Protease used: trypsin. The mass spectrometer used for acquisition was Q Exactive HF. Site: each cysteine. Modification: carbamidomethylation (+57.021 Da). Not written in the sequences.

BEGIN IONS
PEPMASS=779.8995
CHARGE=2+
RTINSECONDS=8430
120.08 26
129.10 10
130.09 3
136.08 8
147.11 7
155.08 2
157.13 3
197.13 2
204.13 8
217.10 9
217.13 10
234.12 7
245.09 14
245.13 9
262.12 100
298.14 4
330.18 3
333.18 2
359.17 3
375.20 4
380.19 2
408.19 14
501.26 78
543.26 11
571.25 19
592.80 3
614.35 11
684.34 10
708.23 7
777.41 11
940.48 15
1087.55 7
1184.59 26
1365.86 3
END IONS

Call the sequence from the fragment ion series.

The precursor is at m/z 779.8995, its charge is 2+, and its neutral mass is 1557.784 Da.

y ladder as read from the C-terminus, with water plus a proton (19.018) as the base:
y1 147.11: +128.09 = K
y2 204.13: +57.02 = G
y3 333.18: +129.05 = E
y5 501.26: +168.08 = a gap that fits A + P (order open)
y6 614.35: +113.09 = L/I
y7 777.41: +163.06 = Y
y8 940.48: +163.07 = Y
y9 1087.55: +147.07 = F
y10 1184.59: +97.04 = P
Step from the last y ion to MH+: 374.20 = a stretch of undetermined residues

b series, N-terminal residue first, counted from a proton (1.007):
b2 262.12: +261.11 = a gap that fits F + N (order open)
b3 375.20: +113.08 = L/I

From these steps alone: [gap 261.11]LPFYYL[gap 168.08]EGK. Each L may be isoleucine.

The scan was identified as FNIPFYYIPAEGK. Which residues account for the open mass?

Gap 261.11 -> FN (261.111)
Gap 168.08 -> PA (168.090)
The whole peptide comes to 1557.787 Da, against 1557.784 measured.

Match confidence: confident
Fragment annotation:
immonium F	120.08
y1-H2O	129.10
y1-NH3	130.09
immonium Y	136.08
y1	147.11
y2	204.13
int PF-CO	217.13
a2	234.12
b2-NH3	245.09
int PF	245.13
b2	262.12
int PAE	298.14
y3	333.18
b3	375.20
int PFY	408.19
y5	501.26
int PFYY	571.25
y10++	592.80
y6	614.35
int PFYYI	684.34
y7	777.41
y8	940.48
y9	1087.55
y10	1184.59